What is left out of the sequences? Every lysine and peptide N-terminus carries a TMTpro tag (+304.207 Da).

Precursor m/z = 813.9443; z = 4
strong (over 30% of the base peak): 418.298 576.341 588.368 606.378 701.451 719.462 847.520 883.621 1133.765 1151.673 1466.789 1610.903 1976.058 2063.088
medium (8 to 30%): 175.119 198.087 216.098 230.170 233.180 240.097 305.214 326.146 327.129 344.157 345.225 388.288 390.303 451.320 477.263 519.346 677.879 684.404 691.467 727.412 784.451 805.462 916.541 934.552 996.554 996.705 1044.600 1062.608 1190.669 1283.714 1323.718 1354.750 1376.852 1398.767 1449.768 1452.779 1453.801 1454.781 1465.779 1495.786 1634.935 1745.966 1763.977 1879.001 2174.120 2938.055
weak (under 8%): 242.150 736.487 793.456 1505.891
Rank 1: ITSLQSQQSPDEEENEHLKK (prob. 0.99)
PTMs: only the fixed ones
Elemental formula: C121[13C]21H233N31[15N]6O48
Monoisotopic mass: 3251.7455 Da
Precursor mass error: +0.8 ppm
Cleavages seen: 18 of 19
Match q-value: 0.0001
Protein: Cerebellar degeneration-related protein 2 (Cdr2, P97817)
Position in protein: 180-199
Neutral mass: 3251.748 Da
Marked peaks:
* 198.087 = QS-H2O internal
* 216.098 = QS internal
* 242.150 = LQ internal
* 305.214 = tag ion
* 326.146 = QSQ-H2O internal
* 344.157 = QSQ internal
* 390.303 = a1
* 418.298 = b1
* 451.320 = y1
* 519.346 = b2
* 588.368 = b3-H2O
* 606.378 = b3
* 691.467 = a4
* 701.451 = b4-H2O
* 719.462 = b4
* 847.520 = b5
* 883.621 = y2
* 916.541 = b6-H2O
* 934.552 = b6
* 996.705 = y3
* 1044.600 = b7-H2O
* 1062.608 = b7
* 1133.765 = y4
* 1190.669 = b8
* 1376.852 = y6
* 1505.891 = y7
* 1634.935 = y8
* 1745.966 = y9-H2O
* 1763.977 = y9
* 1879.001 = y10
* 1976.058 = y11
* 2063.088 = y12
* 2174.120 = y13-NH3

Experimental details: The specimen is from Mus musculus. Recorded for this sample: strain: C57BL/6J; genotype: wild type; mixed in run: ages 6, 15, 24 and 30 months. enzyme=trypsin. What were the spectra measured on? Orbitrap Fusion Lumos.